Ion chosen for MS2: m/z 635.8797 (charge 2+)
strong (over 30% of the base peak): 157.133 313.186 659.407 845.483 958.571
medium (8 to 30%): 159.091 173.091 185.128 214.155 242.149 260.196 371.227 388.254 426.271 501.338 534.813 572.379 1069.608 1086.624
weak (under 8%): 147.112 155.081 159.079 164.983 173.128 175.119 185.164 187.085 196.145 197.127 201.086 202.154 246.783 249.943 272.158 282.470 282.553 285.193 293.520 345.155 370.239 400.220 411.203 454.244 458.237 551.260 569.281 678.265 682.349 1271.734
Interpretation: ALQLWSALQLK
Probability correct: 99%
Lower-ranked matches: none
Modifications: none
Theoretical neutral mass: 1269.7445 Da
Bonds covered: 9 of 10
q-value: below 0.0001
Protein: Ketosamine-3-kinase (FN3KRP, Q9HA64)
Residues: 189-199
Taxon: Homo sapiens
Peptide ends: one end was not made by the enzyme
Fragment assignments:
y7 845.483
y8 958.571
y6 659.407
b3 313.186
a2 157.133
b2 185.128
internal-LQ 242.149
y9-H2O++ 534.813
y4 501.338
y5 572.379
immonium W 159.091
y3 388.254
b4 426.271
internal-LQ-CO 214.155
y9 1086.624
y2 260.196
y3-NH3 371.227
y9-NH3 1069.608
y1 147.112
internal-LWSA 458.237
internal-SALQ 400.220
internal-SAL 272.158
b6-NH3 682.349
internal-WSA 345.155
a3 285.193

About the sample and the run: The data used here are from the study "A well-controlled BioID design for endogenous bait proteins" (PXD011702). The sample under study is from Homo sapiens. Recorded for this sample: strain: HCT116; material: cells; treatment: doxorubicin and biotin; dose: doxorubicin 1 µM; biotin 50 µM; time: 24 h; medium: McCoy's 5A with dialyzed FBS; extract: streptavidin enrichment of biotinylated proteins. Peptides were generated by digestion with trypsin. Mass spectrometer: Q Exactive. Peaks come from MaxQuant's processed lists, in which most multiply charged fragments are given as 1+.